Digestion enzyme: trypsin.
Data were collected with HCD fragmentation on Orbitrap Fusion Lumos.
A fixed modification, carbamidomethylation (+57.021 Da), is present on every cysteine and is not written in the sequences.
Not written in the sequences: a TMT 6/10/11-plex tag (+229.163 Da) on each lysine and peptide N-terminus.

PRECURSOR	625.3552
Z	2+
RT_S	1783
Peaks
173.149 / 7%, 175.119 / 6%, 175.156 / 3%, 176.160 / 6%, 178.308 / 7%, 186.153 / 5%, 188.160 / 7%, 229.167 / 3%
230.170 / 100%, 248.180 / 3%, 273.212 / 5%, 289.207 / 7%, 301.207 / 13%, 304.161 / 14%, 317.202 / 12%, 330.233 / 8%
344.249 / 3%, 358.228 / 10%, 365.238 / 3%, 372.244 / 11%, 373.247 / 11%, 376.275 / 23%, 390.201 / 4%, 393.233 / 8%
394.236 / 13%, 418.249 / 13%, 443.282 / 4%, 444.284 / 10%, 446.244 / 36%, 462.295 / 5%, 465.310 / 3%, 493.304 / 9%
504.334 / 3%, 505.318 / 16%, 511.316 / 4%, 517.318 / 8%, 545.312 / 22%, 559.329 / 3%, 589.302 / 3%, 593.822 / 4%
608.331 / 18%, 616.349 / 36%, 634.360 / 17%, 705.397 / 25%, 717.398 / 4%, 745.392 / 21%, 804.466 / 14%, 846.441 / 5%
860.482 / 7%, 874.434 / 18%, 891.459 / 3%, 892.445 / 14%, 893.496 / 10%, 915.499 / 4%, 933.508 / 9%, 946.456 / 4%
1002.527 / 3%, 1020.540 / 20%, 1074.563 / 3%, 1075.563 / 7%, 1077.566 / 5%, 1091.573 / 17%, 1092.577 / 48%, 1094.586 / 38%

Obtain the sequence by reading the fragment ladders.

Given a precursor m/z of 625.3552 and a charge of 2+, the neutral mass equals 1248.696 Da.

y ions, from the C-terminus, starting at water plus a proton (19.018):
y1 376.275: +357.257 = K(+229.16)
y2 505.318: +129.043 = E
y3 634.360: +129.042 = E
y4 705.397: +71.037 = A
y5 804.466: +99.069 = V
y6 933.508: +129.042 = E
Subtract the last y ion from the whole peptide (MH+): 316.20 = S with the terminal +229.16

Starting from a proton (1.007), the b series reads from the N-terminus:
b1 317.202: +316.195 = S with the terminal +229.16
b2 446.244: +129.042 = E
b3 545.312: +99.068 = V
b4 616.349: +71.037 = A
b5 745.392: +129.043 = E
b6 874.434: +129.042 = E
Difference between MH+ less water and the last b ion: 357.26 = K(+229.16)

The peptide comes out as SEVAEEK, calculated mass 1248.697 Da.

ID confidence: high, 99%
Annotation: whole tag at 230.170; a1 at 289.207; b1 at 317.202; y1 at 376.275; a2 at 418.249; b2 at 446.244; y2 at 505.318; a3 at 517.318; b3 at 545.312; b4 at 616.349; y3 at 634.360; y4 at 705.397; a5 at 717.398; b5 at 745.392; y5 at 804.466; a6 at 846.441; b6 at 874.434; y6-H2O at 915.499; y6 at 933.508